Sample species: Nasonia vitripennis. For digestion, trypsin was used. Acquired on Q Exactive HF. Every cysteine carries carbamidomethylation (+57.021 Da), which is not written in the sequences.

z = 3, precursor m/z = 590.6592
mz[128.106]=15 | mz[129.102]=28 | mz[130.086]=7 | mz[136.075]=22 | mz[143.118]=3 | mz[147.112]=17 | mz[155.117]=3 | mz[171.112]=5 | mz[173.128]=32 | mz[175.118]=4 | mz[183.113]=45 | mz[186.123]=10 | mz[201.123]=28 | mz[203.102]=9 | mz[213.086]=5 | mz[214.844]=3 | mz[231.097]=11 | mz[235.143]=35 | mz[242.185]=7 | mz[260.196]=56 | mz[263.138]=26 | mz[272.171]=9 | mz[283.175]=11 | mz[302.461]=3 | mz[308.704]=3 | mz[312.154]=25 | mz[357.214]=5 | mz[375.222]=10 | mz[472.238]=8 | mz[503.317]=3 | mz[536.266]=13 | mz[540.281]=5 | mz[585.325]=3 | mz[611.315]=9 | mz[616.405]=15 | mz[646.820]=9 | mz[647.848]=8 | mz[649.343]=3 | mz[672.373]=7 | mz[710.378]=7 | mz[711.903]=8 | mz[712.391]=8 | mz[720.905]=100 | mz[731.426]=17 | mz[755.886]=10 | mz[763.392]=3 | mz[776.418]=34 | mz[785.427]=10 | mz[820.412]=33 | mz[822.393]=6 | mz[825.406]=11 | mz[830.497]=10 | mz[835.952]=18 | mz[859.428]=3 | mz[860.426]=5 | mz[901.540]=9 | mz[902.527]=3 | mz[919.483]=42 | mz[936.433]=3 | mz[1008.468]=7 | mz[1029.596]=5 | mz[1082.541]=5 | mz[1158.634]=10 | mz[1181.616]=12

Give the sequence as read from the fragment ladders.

Precursor m/z 590.6592 at 3+ works out to 1768.956 Da neutral mass.

y ladder (C-terminus first), start = water + proton (19.018):
y1 147.112: +128.094 = K
y2 260.196: +113.084 = L/I
y3 375.222: +115.026 = D
y4 503.317: +128.095 = K
y5 616.405: +113.088 = L/I
y6 731.426: +115.021 = D
y7 830.497: +99.071 = V
y8 901.540: +71.043 = A
y9 1029.596: +128.056 = Q
y10 1158.634: +129.038 = E
MH+ - last y ion: 611.33 = a stretch that the mass alone does not identify

What the steps support is <gap 611.33>EQAVDLKDLK; they leave the rest open. Each L may be isoleucine.

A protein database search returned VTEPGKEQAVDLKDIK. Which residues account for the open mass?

Gap 611.33 -> VTEPGK (611.328)
The whole peptide comes to 1768.957 Da, against 1768.956 measured.

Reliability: 99%
Marked peaks:
m/z 720.905: y13^2
m/z 260.196: y2
m/z 183.113: b2-H2O
m/z 776.418: y14-H2O^2
m/z 173.128: a2
m/z 129.102: y1-H2O
m/z 201.123: b2
m/z 312.154: b3-H2O
m/z 835.952: y15^2
m/z 731.426: y6
m/z 147.112: y1
m/z 616.405: y5
m/z 231.097: internal TE
m/z 283.175: internal PGK
m/z 785.427: y14^2
m/z 830.497: y7
m/z 755.886: b14^2
m/z 375.222: y3
m/z 1158.634: y10
m/z 186.123: internal GK
m/z 203.102: internal TE-CO
m/z 901.540: y8
m/z 611.315: internal PGKEQA
m/z 472.238: internal DLKD
m/z 711.903: y13-H2O^2
m/z 712.391: y13-NH3^2
m/z 242.185: y2-H2O
m/z 130.086: y1-NH3
m/z 672.373: y12^2
m/z 1029.596: y9
m/z 171.112: internal AV
m/z 213.086: internal TE-H2O
m/z 357.214: y3-H2O
m/z 503.317: y4
m/z 143.118: internal AV-CO
m/z 308.704: y5^2